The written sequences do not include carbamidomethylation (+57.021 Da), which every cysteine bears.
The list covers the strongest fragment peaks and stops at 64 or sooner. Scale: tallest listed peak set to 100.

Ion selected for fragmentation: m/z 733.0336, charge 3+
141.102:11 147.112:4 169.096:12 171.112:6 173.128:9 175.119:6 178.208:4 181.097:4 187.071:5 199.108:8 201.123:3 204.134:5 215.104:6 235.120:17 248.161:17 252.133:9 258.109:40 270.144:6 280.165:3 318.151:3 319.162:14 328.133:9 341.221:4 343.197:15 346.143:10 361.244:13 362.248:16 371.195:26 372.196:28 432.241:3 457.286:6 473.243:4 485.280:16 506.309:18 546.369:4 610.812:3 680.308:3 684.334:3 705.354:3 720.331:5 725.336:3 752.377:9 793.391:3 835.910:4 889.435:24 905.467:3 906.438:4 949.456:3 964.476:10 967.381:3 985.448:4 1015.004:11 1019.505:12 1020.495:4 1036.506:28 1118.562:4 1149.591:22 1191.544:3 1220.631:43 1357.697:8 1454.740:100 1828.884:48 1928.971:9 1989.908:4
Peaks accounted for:
mz,ion
175.119,y1 +R
506.309,y4 +AFL
752.377,y6 +MD
889.435,y7 +H
1036.506,y8 +F
1149.591,y9 +L
1220.631,y10 +A
610.812,y10^2
1357.697,y11 +H
1454.740,y12 +P
835.910,y14^2 +TD
1828.884,y16 +GT
964.476,y17^2 +V
1015.004,y18^2 +T
169.096,b2 +AP
270.144,b3 +T
906.438,y16-NH3^2
252.133,b3-H2O
141.102,a2
171.112,int(PT-CO)
173.128,int(TV-CO)
181.097,int(PT-H2O)
187.071,int(DA)
199.108,int(PT)
201.123,int(TV)
235.120,int(PH)
Sequence: APTVGTTDPHALFHMDAFLR, probability 0.99
Bond coverage: 13 of 19

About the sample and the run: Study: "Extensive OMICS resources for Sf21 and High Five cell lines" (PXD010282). Organisms in this study: Spodoptera frugiperda and Trichoplusia ni. The sample: strain: High Five; material: cells; extract: tryptic peptides, high pH reversed-phase prefractionated; method: MaxQuant Andromeda peak list, HCD FTMS. Cleavage enzyme: trypsin. Charge deconvolution was applied to those fragments whose charge was readable.